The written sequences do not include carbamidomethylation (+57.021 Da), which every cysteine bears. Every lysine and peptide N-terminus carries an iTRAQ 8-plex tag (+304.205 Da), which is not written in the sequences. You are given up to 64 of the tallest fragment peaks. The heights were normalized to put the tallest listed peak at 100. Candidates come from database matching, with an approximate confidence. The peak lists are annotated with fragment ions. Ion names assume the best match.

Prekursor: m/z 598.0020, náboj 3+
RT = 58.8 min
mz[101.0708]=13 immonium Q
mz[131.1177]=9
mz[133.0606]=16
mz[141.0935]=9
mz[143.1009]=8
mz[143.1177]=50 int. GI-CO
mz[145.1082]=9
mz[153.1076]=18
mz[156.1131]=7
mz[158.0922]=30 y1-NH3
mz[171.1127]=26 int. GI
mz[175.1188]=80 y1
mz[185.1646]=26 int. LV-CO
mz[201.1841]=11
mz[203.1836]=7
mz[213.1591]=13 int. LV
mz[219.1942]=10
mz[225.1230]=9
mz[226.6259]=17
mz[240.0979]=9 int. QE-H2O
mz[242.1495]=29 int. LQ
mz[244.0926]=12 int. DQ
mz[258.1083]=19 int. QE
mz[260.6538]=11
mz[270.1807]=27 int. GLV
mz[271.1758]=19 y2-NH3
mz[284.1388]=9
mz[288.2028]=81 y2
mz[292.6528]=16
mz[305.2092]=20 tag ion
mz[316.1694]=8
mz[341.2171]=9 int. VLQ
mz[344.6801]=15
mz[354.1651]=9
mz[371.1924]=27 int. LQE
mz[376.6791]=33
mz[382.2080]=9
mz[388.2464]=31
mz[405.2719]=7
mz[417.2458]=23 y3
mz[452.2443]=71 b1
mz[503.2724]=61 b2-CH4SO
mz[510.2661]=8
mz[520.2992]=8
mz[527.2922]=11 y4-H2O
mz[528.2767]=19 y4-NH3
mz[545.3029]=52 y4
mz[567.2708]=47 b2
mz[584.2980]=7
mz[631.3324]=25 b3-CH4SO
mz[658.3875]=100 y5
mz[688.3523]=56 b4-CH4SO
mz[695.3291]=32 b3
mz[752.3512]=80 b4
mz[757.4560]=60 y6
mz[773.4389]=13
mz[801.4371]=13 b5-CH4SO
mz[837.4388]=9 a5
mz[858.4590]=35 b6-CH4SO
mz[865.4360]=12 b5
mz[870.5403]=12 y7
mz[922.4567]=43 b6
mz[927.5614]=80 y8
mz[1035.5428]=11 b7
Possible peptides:
1. M(+15.99)DQGIGLVLQELR [0.99]
Mods: oxidation on M1; Formula: C70[13C]7H134N21[15N]O24S; Calculated monoisotopic mass: 1790.9867 Da; Precursor mass error: -1.4 ppm; Intensity explained: 81%; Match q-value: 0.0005; Protein: N-sulfoglucosamine sulfohydrolase (Sgsh, A0A8I5ZZ84); Residues: 246-258; Order not fixed by the main ion series: none

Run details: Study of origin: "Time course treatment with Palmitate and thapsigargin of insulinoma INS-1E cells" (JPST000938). Species of origin: Rattus rattus. Experimental condition: material: INS-1E insulinoma cells; strain: INS-1E. The proteins were cleaved with trypsin. Note that the data were acquired on LTQ Orbitrap Velos with HCD fragmentation.